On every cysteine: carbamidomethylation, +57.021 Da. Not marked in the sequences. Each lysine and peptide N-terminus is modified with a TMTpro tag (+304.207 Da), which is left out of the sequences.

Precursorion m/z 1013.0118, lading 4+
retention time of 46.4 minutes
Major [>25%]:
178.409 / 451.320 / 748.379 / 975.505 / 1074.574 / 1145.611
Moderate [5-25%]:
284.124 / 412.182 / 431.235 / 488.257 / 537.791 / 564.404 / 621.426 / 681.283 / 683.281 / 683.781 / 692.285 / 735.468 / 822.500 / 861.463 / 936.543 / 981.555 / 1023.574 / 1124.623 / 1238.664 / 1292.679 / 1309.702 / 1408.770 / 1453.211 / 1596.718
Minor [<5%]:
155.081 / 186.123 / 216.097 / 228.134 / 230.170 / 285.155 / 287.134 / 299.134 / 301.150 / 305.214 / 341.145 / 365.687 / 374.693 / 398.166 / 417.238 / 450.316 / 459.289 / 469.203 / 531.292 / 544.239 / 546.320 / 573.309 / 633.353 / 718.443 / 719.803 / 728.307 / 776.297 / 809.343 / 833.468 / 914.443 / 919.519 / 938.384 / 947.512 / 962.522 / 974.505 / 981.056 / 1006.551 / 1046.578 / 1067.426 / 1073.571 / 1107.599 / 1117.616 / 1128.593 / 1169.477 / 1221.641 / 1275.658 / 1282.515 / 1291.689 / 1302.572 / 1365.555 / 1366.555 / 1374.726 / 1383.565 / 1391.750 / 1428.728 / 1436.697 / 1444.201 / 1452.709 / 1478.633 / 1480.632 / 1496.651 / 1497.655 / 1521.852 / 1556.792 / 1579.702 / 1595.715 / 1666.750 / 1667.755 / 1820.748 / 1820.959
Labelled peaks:
y1+ +K 451.320
y2+ +L 564.404
y3+ +G 621.426
y4+ +N 735.468
y5+ +S 822.500
y6+ +N 936.543
y7+ +S 1023.574
y8+ +T 1124.623
y9+ +N 1238.664
y10+ +A 1309.702
y11+ +V 1408.770
y12+ +L 1521.852
y25++ 1452.709
b2+ +PG 459.289
b3+ +S 546.320
b4+ +S 633.353
b5+ +D 748.379
b6+ +I 861.463
b7+ +N 975.505
b8+ +V 1074.574
b9+ +A 1145.611
b12+ +PGE 1428.728
b13+ +Q 1556.792
y4-NH3+ 718.443
y7-NH3+ 1006.551
y8-NH3+ 1107.599
y9-NH3+ 1221.641
y10-H2O+ 1291.689
y10-NH3+ 1292.679
y11-NH3+ 1391.750
y15-NH3+ 1820.959
y25-NH3++ 1444.201
b9-NH3+ 1128.593
a6+ 833.468
a7+ 947.512
a8+ 1046.578
a9+ 1117.616
internal PG 155.081
internal TN 216.097
internal IN 228.134
internal PGE 284.124
internal NVA 285.155
internal ANT 287.134
internal PDQ 341.145
internal QGPD 398.166
internal PGEQ 412.182
internal PGEQG 469.203
whole tag 305.214
Interpretation: PGSSDINVAPGEQGPDQEETNTLVANTSNSNGLK
ID confidence: 99%
Molecular formula: C156[13C]14H276N44[15N]4O65; Error: +1.5 ppm; Bonds covered: 22 of 33; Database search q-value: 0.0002; Protein: Proton-coupled zinc antiporter SLC30A1 (SLC30A1, Q9Y6M5); Residues: 170-203; Protein's organism: Homo sapiens; Neutral mass: 4048.018 Da; Residues whose order the peaks leave open: P1-G2, P10-E12, G14-T22

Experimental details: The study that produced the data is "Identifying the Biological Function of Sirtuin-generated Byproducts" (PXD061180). Sample from Homo sapiens. Protein cleavage by trypsin. Acquired on Orbitrap Fusion Lumos with HCD.